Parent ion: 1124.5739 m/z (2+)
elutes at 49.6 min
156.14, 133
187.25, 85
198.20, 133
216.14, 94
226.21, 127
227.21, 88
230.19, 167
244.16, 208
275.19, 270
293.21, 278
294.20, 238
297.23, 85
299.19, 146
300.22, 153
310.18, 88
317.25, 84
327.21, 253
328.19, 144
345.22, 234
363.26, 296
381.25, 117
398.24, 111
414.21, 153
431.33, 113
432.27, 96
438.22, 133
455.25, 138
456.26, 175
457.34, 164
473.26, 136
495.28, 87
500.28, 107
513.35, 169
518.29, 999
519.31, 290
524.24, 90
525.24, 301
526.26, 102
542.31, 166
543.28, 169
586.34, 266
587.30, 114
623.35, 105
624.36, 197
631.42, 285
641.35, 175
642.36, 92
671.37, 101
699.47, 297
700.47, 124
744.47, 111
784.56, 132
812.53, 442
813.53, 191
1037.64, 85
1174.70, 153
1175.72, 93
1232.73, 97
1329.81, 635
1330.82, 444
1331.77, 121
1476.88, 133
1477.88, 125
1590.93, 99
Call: QDTQSVIFPPVYEILPQHH
Confidence in the match: almost certain
Also possible: none
Precursor error: +0.4 ppm; Share of listed intensity explained: 50%; Backbone bonds with an ion: 11 of 18; Protein match: Hexamerin 110 (Hex110, A0A7M6UMR7); Location: 148-166; Measured neutral mass: 2247.133 Da; Specificity: one end was not made by the enzyme; Order taken from the database: Q1-D2, S5-I7, P10-E13, P16-Q17
Identified fragments:
156.14, 133 <y(1)>
187.25, 85 <unassigned>
198.20, 133 <unassigned>
216.14, 94 <a(2)>
226.21, 127 <b(2)-H2O>
227.21, 88 <unassigned>
230.19, 167 <unassigned>
244.16, 208 <b(2)>
275.19, 270 <y(2)-H2O>
293.21, 278 <y(2)>
294.20, 238 <unassigned>
297.23, 85 <unassigned>
299.19, 146 <unassigned>
300.22, 153 <unassigned>
310.18, 88 <unassigned>
317.25, 84 <a(3)>
327.21, 253 <b(3)-H2O>
328.19, 144 <unassigned>
345.22, 234 <b(3)>
363.26, 296 <unassigned>
381.25, 117 <unassigned>
398.24, 111 <unassigned>
414.21, 153 <unassigned>
431.33, 113 <unassigned>
432.27, 96 <unassigned>
438.22, 133 <unassigned>
455.25, 138 <b(4)-H2O>
456.26, 175 <b(4)-NH3>
457.34, 164 <unassigned>
473.26, 136 <b(4)>
495.28, 87 <unassigned>
500.28, 107 <y(4)-H2O>
513.35, 169 <unassigned>
518.29, 999 <y(4)>
519.31, 290 <y(4) isotope>
524.24, 90 <unassigned>
525.24, 301 <unassigned>
526.26, 102 <unassigned>
542.31, 166 <b(5)-H2O>
543.28, 169 <b(5)-NH3>
586.34, 266 <unassigned>
587.30, 114 <unassigned>
623.35, 105 <unassigned>
624.36, 197 <unassigned>
631.42, 285 <y(5)>
641.35, 175 <b(6)-H2O>
642.36, 92 <unassigned>
671.37, 101 <unassigned>
699.47, 297 <unassigned>
700.47, 124 <unassigned>
744.47, 111 <y(6)>
784.56, 132 <unassigned>
812.53, 442 <unassigned>
813.53, 191 <unassigned>
1037.64, 85 <unassigned>
1174.70, 153 <unassigned>
1175.72, 93 <unassigned>
1232.73, 97 <y(10)>
1329.81, 635 <y(11)>
1330.82, 444 <y(11) isotope>
1331.77, 121 <unassigned>
1476.88, 133 <y(12)>
1477.88, 125 <y(12) isotope>
1590.93, 99 <unassigned>

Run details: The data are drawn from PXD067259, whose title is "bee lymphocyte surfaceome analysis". Sample source (organism): Apis mellifera. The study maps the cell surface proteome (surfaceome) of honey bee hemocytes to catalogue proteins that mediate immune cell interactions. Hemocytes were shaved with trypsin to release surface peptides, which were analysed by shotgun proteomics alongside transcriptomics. Recorded for this sample: material: hemocytes; extract: cell-surface tryptic shaving peptides. The digesting enzyme was trypsin. The fragmentation method was HCD, and the measurements were made on Orbitrap Exploris 240. Fragment m/z values are accurate only to about 0.5.